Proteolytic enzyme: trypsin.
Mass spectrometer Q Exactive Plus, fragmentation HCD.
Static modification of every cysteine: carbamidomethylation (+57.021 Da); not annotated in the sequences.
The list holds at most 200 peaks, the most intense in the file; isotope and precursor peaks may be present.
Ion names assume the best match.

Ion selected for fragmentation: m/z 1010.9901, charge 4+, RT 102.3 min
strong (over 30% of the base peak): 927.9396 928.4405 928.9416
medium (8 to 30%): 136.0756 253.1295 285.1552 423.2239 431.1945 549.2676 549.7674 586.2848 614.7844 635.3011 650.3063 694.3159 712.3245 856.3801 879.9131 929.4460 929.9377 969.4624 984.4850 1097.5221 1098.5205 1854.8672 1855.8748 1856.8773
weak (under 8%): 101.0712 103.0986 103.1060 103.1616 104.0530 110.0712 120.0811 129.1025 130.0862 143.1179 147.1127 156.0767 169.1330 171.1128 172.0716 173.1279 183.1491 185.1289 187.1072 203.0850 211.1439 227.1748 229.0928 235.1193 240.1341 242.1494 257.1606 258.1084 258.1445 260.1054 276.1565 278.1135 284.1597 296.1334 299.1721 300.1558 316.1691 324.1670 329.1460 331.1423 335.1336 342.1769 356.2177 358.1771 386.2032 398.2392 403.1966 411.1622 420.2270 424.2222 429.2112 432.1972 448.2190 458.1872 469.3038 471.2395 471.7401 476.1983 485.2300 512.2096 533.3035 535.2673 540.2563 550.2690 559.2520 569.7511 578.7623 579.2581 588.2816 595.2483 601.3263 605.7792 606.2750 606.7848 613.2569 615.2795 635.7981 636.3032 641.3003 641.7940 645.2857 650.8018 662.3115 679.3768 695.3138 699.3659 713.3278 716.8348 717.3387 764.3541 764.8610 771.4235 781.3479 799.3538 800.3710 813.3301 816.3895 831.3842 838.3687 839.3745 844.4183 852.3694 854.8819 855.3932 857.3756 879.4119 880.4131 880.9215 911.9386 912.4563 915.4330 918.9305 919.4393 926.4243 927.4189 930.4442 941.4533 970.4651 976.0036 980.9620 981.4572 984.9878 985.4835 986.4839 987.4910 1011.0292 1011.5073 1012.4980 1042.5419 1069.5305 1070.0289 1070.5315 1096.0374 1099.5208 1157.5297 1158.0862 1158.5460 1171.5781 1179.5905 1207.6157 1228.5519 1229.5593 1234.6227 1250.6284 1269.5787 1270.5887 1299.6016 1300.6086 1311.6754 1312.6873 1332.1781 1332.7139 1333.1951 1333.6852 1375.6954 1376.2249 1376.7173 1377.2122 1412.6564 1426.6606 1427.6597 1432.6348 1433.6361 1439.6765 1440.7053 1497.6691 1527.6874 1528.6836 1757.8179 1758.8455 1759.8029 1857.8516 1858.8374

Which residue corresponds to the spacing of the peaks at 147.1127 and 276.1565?
Gap 129.0438: glutamate (E), residue mass 129.0426.

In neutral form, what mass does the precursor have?
4039.931 Da, i.e. (m/z − 1.00728) × 4.

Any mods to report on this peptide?
No, there is none to report.

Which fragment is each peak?
928.44 -> y15^2+i; 927.94 -> y15^2; 928.94 -> y15^2+2i; 929.45 -> y15^2+3i; 1854.87 -> y15; 1855.87 -> y15+i; 1097.52 -> b11; 285.16 -> internal-NGL; 969.46 -> b10; 1856.88 -> y15+2i; 136.08 -> imm Y; 694.32 -> b7-18; 549.27 -> b11^2; 856.38 -> b9; 431.19 -> internal-MALD; 423.22 -> y3; 712.32 -> b7; 984.49 -> y16^2; 549.77 -> b11^2+i; 650.31 -> b13^2; 1098.52 -> b11+i; 586.28 -> y4; 879.91 -> y14^2+i; 614.78 -> b12^2; 258.14 -> y2-18; 485.23 -> b10^2; 970.47 -> b10+i; 147.11 -> y1; 879.41 -> y14^2; 335.13 -> internal-YNG; 104.05 -> imm M; 120.08 -> imm F; 799.35 -> b8; 838.37 -> b9-18; 110.07 -> imm H; 764.35 -> b15^2; 101.07 -> imm Q; 300.16 -> internal-ALD; 984.99 -> y16^2+i; 1299.60 -> b13; 278.11 -> internal-YN; 713.33 -> b7+i; 540.26 -> b11-18^2; 641.30 -> b13-18^2; 641.79 -> b13-17^2; 276.16 -> y2; 857.38 -> b9+i; 129.10 -> y1-18; 386.20 -> internal-SGLQ; 1757.82 -> y14; 1300.61 -> b13+i; 171.11 -> internal-GL; 429.21 -> internal-PPYA; 1228.55 -> b12; 143.12 -> internal-GL-28; 764.86 -> b15^2+i; 424.22 -> internal-LYF; 985.48 -> y16^2+2i; 699.37 -> y5; 1427.66 -> y11+i; 448.22 -> internal-YNGL; 650.80 -> b13^2+i; 595.25 -> b6-18; 695.31 -> b7-18+i; 1099.52 -> b11+2i; 613.26 -> b6; 781.35 -> b8-18; 512.21 -> b5; 1426.66 -> y11; 606.28 -> b12-17^2; 172.07 -> internal-NG; 398.24 -> internal-NGLL; 187.11 -> internal-VS; 183.15 -> internal-LP-28; 299.17 -> internal-GLQ; 981.46 -> b19^2+i; 1179.59 -> y9; 203.09 -> internal-MA; 358.18 -> internal-PPY; 242.15 -> internal-LQ; 331.14 -> internal-QMA; 605.78 -> b12-18^2; 1229.56 -> b12+i; 880.41 -> y14^2+2i; 260.11 -> internal-QM; 839.37 -> b9-18+i; 919.44 -> y15-18^2+i; 1528.68 -> b15+i; 1069.53 -> y18^2; 1527.69 -> b15; 227.17 -> internal-LL; 918.93 -> y15-18^2; 880.92 -> y14^2+3i; 1042.54 -> y8; 316.17 -> internal-MAL; 550.27 -> b11^2+2i; 211.14 -> internal-LP; 411.16 -> b4; 296.13 -> b3; 1070.53 -> y18^2+2i; 980.96 -> b19^2; 185.13 -> internal-AL; 1070.03 -> y18^2+i; 130.09 -> y1-17; 432.20 -> internal-MALD+i

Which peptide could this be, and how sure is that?
SAHDTTVSGLQMALDVYNGLLPPYASCHLTELYFEK
How sure: 0.99